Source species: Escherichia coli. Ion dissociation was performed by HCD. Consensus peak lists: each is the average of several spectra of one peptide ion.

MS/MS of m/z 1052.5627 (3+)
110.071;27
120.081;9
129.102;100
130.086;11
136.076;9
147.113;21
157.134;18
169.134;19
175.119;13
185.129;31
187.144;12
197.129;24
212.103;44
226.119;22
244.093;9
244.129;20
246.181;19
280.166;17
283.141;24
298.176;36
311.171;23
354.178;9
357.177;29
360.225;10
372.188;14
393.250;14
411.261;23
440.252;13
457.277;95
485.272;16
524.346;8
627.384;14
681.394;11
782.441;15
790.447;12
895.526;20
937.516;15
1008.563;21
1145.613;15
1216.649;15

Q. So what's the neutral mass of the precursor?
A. 3154.666 Da, calculated as (m/z − 1.00728) × 3.

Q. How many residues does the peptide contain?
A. Peptide length = 32 residues.

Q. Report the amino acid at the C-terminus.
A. Lysine, symbol K.

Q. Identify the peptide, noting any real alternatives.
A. IAGDKPVTILTATSGDTGAAVAHAFYGLPNVK (secure)

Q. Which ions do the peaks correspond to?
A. 147.113 -> y1, 246.181 -> y2, 360.225 -> y3, 457.277 -> y4, 627.384 -> y6, 790.447 -> y7, 937.516 -> y8, 1145.613 -> y10, 1216.649 -> y11, 185.129 -> b2, 357.177 -> b4, 485.272 -> b5, 681.394 -> b7, 782.441 -> b8, 895.526 -> b9, 129.102 -> y1-H2O, 130.086 -> y1-NH3, 440.252 -> y4-NH3, 157.134 -> a2, 169.134 -> internal PV-CO, 197.129 -> internal PV, 212.103 -> internal PN, 244.093 -> internal AGD, 244.129 -> internal DK, 280.166 -> internal PVT-H2O, 298.176 -> internal PVT, 311.171 -> internal PNV, 372.188 -> internal AGDK, 411.261 -> internal PVTI, 524.346 -> internal PVTIL, 110.071 -> H immonium, 120.081 -> F immonium, 136.076 -> Y immonium

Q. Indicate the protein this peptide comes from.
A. Threonine synthase (thrC, P00934), residues 121 to 152.